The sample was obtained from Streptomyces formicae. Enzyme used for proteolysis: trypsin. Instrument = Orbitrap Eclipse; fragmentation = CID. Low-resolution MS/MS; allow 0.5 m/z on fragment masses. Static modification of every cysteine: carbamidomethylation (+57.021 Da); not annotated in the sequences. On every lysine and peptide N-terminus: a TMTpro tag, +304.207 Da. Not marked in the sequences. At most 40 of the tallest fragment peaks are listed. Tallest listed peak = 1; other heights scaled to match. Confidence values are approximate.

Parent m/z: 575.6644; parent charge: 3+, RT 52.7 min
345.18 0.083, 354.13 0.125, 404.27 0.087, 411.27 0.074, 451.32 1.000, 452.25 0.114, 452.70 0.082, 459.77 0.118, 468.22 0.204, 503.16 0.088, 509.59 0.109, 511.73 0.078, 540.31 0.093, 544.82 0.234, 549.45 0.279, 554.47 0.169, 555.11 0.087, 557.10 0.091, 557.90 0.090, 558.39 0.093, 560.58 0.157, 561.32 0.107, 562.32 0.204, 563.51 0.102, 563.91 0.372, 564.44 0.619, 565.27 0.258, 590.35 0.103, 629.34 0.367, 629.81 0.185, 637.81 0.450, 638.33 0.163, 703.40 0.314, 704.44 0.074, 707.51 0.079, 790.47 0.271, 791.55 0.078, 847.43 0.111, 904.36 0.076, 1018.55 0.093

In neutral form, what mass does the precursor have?
(m/z − 1.00728) × 3 = 1723.971 Da.

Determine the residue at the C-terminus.
Lysine, written K.

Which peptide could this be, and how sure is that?
VGELSGGNQQK
Chance of being right: 99%

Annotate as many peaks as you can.
| m/z | ion |
|---|---|
| 404.27 | b1 |
| 411.27 | y4^2 |
| 451.32 | y1 |
| 452.25 | y1 iso1 |
| 452.70 | b7^2 |
| 468.22 | y6^2 |
| 511.73 | y7^2 |
| 561.32 | y2-H2O |
| 562.32 | a3 or y2-NH3 |
| 590.35 | b3 |
| 637.81 | b10^2 |
| 703.40 | b4 |
| 704.44 | b4 iso1 |
| 707.51 | y3 |
| 790.47 | b5 |
| 791.55 | b5 iso1 |
| 847.43 | b6 |
| 904.36 | b7 |
| 1018.55 | b8 |

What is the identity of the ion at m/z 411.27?
m/z 411.27, ion y4^2, the last 4 residues (NQQK), charge 2+.

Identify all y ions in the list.
y1, y3, y4, y6 and y7.

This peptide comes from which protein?
Ribose ABC transport system, ATP-binding protein RbsA (KY5_7371c, A0A291QL01), residues 397 to 407.

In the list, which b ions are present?
b1, b3, b4, b5, b6, b7, b8 and b10.